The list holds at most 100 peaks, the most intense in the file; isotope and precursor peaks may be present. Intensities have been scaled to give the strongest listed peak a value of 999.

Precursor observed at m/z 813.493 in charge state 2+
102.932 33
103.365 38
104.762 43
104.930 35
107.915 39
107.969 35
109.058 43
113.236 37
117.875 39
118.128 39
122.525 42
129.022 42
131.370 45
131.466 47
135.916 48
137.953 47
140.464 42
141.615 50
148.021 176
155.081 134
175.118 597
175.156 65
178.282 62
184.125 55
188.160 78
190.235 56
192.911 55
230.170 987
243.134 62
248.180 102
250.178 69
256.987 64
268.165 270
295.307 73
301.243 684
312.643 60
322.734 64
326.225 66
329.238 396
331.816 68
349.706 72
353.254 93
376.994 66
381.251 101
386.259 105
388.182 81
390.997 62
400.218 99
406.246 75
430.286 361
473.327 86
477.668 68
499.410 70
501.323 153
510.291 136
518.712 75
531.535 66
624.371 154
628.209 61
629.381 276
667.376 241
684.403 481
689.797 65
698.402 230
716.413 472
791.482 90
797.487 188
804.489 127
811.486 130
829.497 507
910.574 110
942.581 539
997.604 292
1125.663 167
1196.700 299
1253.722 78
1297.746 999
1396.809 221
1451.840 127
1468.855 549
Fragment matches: y1 = 175.118 | y6 = 684.403 | y7 = 797.487 | y8 = 910.574 | y9 = 997.604 | y10 = 1125.663 | y11 = 1196.700 | y12 = 1297.746 | b1 = 329.238 | b2 = 430.286 | b3 = 501.323 | b4 = 629.381 | b5 = 716.413 | b6 = 829.497 | b7 = 942.581 | y3-NH3 = 400.218 | y6-NH3 = 667.376 | b5-H2O = 698.402 | b6-H2O = 811.486 | a1 = 301.243 | a3 = 473.327 | precursor-H2O++ = 804.489 | internal-PG = 155.081 | internal-LE = 243.134 | internal-IPG = 268.165 | internal-IIPG = 381.251 | internal-TAQS = 388.182 | internal-PGILE = 510.291 | tag ion = 230.170
Proposed peptide: (tmt)-VTAQSIIPGILER
Probability: 99%
Other possibilities: n/a
PTMs: a TMT 6/10/11-plex tag on the N-terminus; Elemental formula: C70[13C]4H129N18[15N]O21; Theoretical neutral mass: 1624.9715 Da; Backbone bonds with an ion: 8 of 12; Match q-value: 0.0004; Stretches of unproven order: P8-E12

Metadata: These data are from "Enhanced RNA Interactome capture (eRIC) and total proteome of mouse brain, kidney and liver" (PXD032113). Material from Mus musculus was analysed. Ex vivo enhanced RNA interactome capture (eRIC) was used to define the RNA-bound proteomes of mouse brain, kidney and liver, comparing UV-crosslinked organ cryosections with non-crosslinked controls and with the total proteome input. Sample conditions: strain: C57BL/6J; genotype: wild type. The digesting enzyme was trypsin. Instrument for these spectra: Orbitrap Fusion Lumos.